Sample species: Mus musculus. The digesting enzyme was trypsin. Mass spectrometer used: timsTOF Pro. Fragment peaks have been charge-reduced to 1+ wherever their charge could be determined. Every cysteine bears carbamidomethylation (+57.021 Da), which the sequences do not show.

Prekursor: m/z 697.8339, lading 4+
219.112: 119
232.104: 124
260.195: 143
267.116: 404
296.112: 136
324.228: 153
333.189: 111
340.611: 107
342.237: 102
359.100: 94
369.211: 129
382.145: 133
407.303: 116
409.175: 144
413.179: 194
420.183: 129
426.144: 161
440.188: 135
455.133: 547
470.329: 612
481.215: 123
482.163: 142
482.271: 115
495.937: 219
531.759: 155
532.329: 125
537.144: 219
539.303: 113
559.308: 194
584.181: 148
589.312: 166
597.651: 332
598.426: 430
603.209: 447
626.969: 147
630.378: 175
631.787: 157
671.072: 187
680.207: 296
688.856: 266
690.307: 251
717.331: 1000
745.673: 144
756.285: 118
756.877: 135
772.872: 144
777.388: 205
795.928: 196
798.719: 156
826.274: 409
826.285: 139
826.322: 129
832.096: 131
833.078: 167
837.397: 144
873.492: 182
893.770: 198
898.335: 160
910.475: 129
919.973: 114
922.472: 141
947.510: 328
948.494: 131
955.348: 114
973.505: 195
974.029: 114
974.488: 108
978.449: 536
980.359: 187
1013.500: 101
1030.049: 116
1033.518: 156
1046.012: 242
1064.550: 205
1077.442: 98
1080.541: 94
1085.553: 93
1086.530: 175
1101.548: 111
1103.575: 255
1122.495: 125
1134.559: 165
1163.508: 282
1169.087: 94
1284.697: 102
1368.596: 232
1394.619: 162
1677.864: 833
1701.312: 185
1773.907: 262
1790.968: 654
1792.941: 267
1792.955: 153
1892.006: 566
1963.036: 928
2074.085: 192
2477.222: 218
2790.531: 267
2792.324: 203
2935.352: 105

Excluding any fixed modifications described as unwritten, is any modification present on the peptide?
None.

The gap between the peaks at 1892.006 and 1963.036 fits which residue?
The step is 71.030; alanine (A) has residue mass 71.037 and matches it.

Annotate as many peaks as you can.
260.195	y2 +LK
470.329	y4 +PL
598.426	y5 +K
873.492	y7 +CD
1033.518	y8 +C
1134.559	y9 +T
795.928	y13(2+)
1677.864	y14 +S
1790.968	y15 +I
597.651	y15(3+)
1892.006	y16 +T
1963.036	y17 +A
455.133	b3 +YMC
584.181	b4 +E
826.285	b6 +NQ
1773.907	y15-17
973.505	y17-17(2+)
2074.085	y18-17
2477.222	y21-17
680.207	b5-18
980.359	b8-18
267.116	a2
324.228	internal PLL
537.144	internal TCCD

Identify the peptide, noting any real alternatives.
YMCENQATISSKLQTCCDKPLLK
Confidence: very strong

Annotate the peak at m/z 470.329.
The peak at m/z 470.329 is y4: the last 4 residues (PLLK), charge 1+.

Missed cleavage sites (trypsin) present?
1 missed: after K12.

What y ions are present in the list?
y2, y4, y5, y7, y8, y9, y13, y14, y15, y16 and y17.